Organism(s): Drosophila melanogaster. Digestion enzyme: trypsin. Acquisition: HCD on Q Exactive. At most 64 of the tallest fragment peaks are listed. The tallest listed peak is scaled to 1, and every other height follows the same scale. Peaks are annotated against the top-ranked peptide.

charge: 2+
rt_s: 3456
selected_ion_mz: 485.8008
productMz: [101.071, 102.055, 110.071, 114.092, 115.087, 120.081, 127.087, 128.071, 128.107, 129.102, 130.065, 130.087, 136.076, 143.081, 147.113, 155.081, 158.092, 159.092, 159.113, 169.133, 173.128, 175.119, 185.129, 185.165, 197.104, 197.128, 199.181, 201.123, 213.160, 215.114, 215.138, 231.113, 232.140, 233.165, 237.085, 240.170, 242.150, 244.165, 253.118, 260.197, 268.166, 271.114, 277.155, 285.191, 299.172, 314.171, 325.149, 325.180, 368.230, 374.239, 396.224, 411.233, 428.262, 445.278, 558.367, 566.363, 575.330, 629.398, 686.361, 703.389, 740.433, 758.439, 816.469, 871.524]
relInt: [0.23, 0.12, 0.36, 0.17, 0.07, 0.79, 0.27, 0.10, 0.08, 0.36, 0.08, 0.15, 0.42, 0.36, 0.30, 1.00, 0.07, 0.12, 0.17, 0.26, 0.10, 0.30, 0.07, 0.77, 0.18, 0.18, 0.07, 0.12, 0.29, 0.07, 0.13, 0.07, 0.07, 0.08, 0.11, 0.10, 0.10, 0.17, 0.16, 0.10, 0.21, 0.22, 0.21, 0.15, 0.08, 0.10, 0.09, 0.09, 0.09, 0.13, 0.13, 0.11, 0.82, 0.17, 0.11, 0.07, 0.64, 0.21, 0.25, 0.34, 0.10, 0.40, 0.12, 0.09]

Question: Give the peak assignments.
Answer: 147.113 -> y1 +K; 260.197 -> y2 +L; 374.239 -> y3 +N; 445.278 -> y4 +A; 629.398 -> y6 +AL; 758.439 -> y7 +E; 871.524 -> y8 +L; 213.160 -> b2 +VL; 129.102 -> y1-H2O; 130.087 -> y1-NH3; 740.433 -> y7-H2O; 185.165 -> a2; 299.172 -> internal LAN; 314.171 -> internal LEA; 102.055 -> imm. E

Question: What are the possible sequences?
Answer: VLEALANLK (confidence 0.99)